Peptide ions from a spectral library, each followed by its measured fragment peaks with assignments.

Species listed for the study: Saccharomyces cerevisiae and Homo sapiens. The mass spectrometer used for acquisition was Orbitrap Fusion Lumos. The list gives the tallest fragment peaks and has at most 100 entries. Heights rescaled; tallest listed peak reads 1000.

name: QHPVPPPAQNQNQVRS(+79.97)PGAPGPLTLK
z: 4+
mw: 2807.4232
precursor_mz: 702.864
mz: [169.134,178.275,220.120,221.104,226.083,243.110,248.115,249.099,260.198,266.126,266.156,271.149,280.154,294.182,297.157,314.683,320.168,328.681,337.225,346.152,361.246,363.179,363.205,363.233,365.219,377.207,380.231,394.210,412.726,417.226,444.237,445.221,448.257,462.248,466.268,491.263,542.277,559.302,561.342,571.385,579.353,588.350,605.308,628.406,637.339,639.327,654.325,656.350,686.873,687.377,707.448,725.458,733.366,733.857,734.360,742.392,742.892,750.412,758.935,759.437,777.396,783.071,796.495,806.435,807.419,807.923,808.425,809.411,814.452,822.965,824.445,863.444,871.476,871.966,872.948,879.987,881.476,890.388,920.462,928.977,935.499,944.017,950.570,952.502,953.509,971.520,975.981,979.535,984.494,984.999,998.980,1019.557,1020.043,1028.063,1033.997,1034.506,1069.046,1077.063,1132.494,1243.525]
RelativeIntensity: [50,52,52,75,47,73,211,300,66,198,87,66,459,40,69,53,51,436,54,44,92,59,181,287,64,122,47,48,50,91,258,230,111,538,49,128,83,579,53,112,46,41,55,121,57,57,48,96,52,81,76,1000,61,43,56,61,64,62,127,135,53,91,58,45,68,156,208,56,62,80,223,124,56,91,42,211,49,55,78,174,116,91,254,39,53,40,49,63,100,141,40,55,85,84,54,82,50,64,65,47]
ion: [null,null,null,null,null,"internal QN","b2-H2O+","b2-NH3+","y2+","b2+","internal PPA","b5-H2O++","b5++","internal PVP","internal PAQ",null,"b6-NH3++","b6++",null,"b3-NH3+","y3+","b3+","internal PPPA","y7++","internal PGPL","b7++",null,"internal PPAQ","b8++",null,"b4-H2O+","b4-NH3+",null,"b4+","internal PGPLT","internal PPPAQ","b5-NH3+","b5+",null,"y5+","internal PGPLTL","y12-H3PO4++","internal PPPAQN","y6+","y12++","b6-NH3+",null,"b6+","y13++","y13++ M+1","y7-H2O+","y7+",null,null,null,"y14-NH3++","y14-NH3++ M+1",null,"y15-H3PO4++","y15-H3PO4++ M+1",null,"y22+++","y8+","b8-H2O+","b8-NH3+","y15++","y15++ M+1",null,null,"y16-H3PO4++","b8+","y16-NH3++",null,null,null,"y17-H3PO4++",null,null,"y17-NH3++","y17++",null,"y18-H3PO4++","y10+","b9+",null,null,null,"y19-H3PO4++","y18-NH3++","y18-NH3++ M+1",null,null,null,"y20-H3PO4++",null,null,null,null,null,null]
Confidence in the match: 0.99

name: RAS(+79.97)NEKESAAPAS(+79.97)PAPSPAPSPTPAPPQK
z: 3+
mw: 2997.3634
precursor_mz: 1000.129
mz: [167.082,169.097,175.119,178.272,185.092,228.146,238.119,256.130,284.137,297.167,335.172,336.096,341.183,353.183,372.225,406.210,451.267,469.278,476.192,504.186,510.280,526.301,590.296,594.328,611.268,623.354,632.310,637.368,638.232,668.350,681.296,686.368,702.357,716.353,719.374,729.823,735.371,751.346,758.382,765.343,766.333,770.914,774.384,779.379,799.391,804.924,808.899,835.469,840.471,848.378,877.349,888.970,902.843,903.458,922.501,924.995,934.727,934.818,937.956,941.425,951.220,951.489,955.464,962.134,967.378,967.471,967.724,969.512,971.492,971.994,975.717,998.504,1008.486,1019.555,1026.499,1044.514,1053.436,1060.173,1090.593,1092.844,1096.484,1106.473,1124.476,1150.492,1187.646,1194.583,1263.606,1274.675,1281.613,1292.567,1353.715,1361.588,1371.729,1403.714,1431.699,1442.770,1449.707,1529.675,1539.819,1627.649]
RelativeIntensity: [61,140,91,439,119,134,234,51,58,78,114,60,121,169,153,172,70,939,61,96,219,51,86,155,68,91,73,284,107,110,80,280,87,179,104,70,63,88,69,221,85,60,60,67,67,87,69,286,74,69,62,133,50,145,87,54,58,92,100,51,50,78,129,70,50,85,79,82,76,105,78,151,82,860,618,62,60,58,90,70,74,59,543,59,738,62,167,134,65,62,50,95,1000,72,232,133,79,197,168,66]
ion: ["internal PS-H2O","internal AP",null,null,"internal PS","b2+","internal APS-H2O","internal APS",null,"b3-H3PO4+",null,"internal PAS(+79.97)",null,"internal PAPS","y3+",null,"y4-H2O+","y4+",null,"internal PAS(+79.97)PA","y10++",null,null,"y12++","b11++",null,null,"y6+","b5+","b6-H3PO4+","b13-H3PO4++","y14++",null,null,null,"b14-H3PO4++",null,null,null,"b15-H3PO4++","b6+",null,null,null,null,"y17-H3PO4++",null,"y8+",null,null,null,"y19-H3PO4++",null,null,"y9+",null,null,null,"y19++","b19-H3PO4++",null,null,"b9-H3PO4+",null,null,"prec-H3PO4+++",null,null,null,null,null,null,null,"y10+","b10-H3PO4+",null,"b9+",null,"y11+",null,"a10+","b10-H2O+","b10+",null,"y12+","b12-H3PO4+",null,"y13+",null,"b12+","y14-H2O+","b13-H3PO4+","y14+",null,null,"y15+",null,"b15-H3PO4+","y16+","b15+"]
Confidence in the match: 0.98